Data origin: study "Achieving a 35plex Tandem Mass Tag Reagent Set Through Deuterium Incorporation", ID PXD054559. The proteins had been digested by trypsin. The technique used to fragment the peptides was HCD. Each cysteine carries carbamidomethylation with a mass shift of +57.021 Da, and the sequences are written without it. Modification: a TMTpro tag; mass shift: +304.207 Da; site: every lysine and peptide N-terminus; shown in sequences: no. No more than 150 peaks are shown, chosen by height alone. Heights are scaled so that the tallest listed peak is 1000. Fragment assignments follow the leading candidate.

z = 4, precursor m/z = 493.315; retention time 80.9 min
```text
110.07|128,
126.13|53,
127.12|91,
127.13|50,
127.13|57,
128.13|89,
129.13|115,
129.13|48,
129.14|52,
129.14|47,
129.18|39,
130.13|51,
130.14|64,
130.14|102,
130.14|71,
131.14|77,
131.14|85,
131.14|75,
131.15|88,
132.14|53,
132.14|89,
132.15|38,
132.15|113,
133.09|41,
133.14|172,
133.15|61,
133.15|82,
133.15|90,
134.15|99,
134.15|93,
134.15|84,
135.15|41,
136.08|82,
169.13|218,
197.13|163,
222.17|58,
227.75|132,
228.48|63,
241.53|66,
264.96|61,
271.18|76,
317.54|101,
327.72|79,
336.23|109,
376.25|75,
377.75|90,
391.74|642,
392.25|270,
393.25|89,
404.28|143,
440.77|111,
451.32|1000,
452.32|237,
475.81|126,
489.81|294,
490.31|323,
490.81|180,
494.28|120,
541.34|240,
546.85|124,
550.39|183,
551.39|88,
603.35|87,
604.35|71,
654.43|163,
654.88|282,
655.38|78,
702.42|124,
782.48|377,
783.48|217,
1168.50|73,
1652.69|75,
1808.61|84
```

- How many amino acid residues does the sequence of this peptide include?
  12 amino acid residues.

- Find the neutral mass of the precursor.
  (m/z − 1.00728) × 4 = 1969.231 Da.

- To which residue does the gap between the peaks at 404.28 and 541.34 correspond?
  The residue matching the gap of 137.06 is histidine (H), residue mass 137.06.

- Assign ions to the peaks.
  * 110.07 = imm H
* 126.13 = tag reporter
* 127.12 = tag reporter
* 127.13 = tag reporter
* 127.13 = tag reporter
* 128.13 = tag reporter
* 129.13 = tag reporter
* 129.13 = tag reporter
* 129.14 = tag reporter
* 129.14 = tag reporter
* 130.13 = tag reporter
* 130.14 = tag reporter
* 130.14 = tag reporter
* 130.14 = tag reporter
* 131.14 = tag reporter
* 131.14 = tag reporter
* 131.14 = tag reporter
* 131.15 = tag reporter
* 132.14 = tag reporter
* 132.14 = tag reporter
* 132.15 = tag reporter
* 132.15 = tag reporter
* 133.14 = tag reporter
* 133.15 = tag reporter
* 133.15 = tag reporter
* 133.15 = tag reporter
* 134.15 = tag reporter
* 134.15 = tag reporter
* 134.15 = tag reporter
* 135.15 = tag reporter
* 169.13 = int(PV-CO)
* 197.13 = int(PV)
* 271.18 = b2++
* 327.72 = b3++
* 391.74 = b4++
* 392.25 = b4++ iso1
* 404.28 = b1
* 451.32 = y1
* 452.32 = y1 iso1
* 489.81 = b6++
* 490.31 = b6++ iso1
* 490.81 = b6++ iso2
* 541.34 = b2
* 550.39 = y2
* 551.39 = y2 iso1
* 654.43 = b3
* 702.42 = b10-NH3++
* 782.48 = b4
* 783.48 = b4 iso1

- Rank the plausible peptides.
  VHIQPVITDLVK
Confidence: confident, 99%
Alternatives: none close

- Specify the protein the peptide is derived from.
  Methyltransferase HEMK2 (HEMK2, Q9Y5N5), residues 95 to 106.

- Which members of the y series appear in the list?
  y1 and y2.

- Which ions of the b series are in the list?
  b1, b2, b3, b4 and b6.

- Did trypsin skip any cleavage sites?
  None.